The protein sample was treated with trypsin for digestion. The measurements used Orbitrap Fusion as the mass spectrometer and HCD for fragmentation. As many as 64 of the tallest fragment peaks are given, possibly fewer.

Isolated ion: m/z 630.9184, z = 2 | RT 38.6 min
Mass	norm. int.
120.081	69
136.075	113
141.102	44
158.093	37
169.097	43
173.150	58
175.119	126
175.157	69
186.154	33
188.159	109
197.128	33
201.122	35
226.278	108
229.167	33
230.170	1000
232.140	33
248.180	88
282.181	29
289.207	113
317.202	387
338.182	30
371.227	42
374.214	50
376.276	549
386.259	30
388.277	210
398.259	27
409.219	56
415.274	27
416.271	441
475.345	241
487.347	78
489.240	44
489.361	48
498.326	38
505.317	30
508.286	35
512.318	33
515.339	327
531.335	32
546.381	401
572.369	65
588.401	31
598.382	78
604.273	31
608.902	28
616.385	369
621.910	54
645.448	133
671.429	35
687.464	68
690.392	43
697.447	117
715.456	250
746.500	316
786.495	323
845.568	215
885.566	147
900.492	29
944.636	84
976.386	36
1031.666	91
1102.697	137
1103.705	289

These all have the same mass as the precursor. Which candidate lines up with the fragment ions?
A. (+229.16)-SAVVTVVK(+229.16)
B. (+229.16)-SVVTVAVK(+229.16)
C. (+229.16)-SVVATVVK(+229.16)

B: (+229.16)-SVVTVAVK(+229.16). Match counts for b and y ions: 6 for A, 14 for B and 10 for C.

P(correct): 0.99
Labelled peaks:
230.170: whole tag
376.276: y1
416.271: b2
546.381: y3
317.202: b1
616.385: b4
515.339: b3
786.495: b6
746.500: y5
715.456: b5
475.345: y2
845.568: y6
388.277: a2
885.566: b7
645.448: y4
697.447: b5-18
289.207: a1
944.636: y7
598.382: b4-18
487.347: a3
687.464: a5
621.910: parent-18^2
371.227: int. VTVA
201.122: int. VT
398.259: b2-18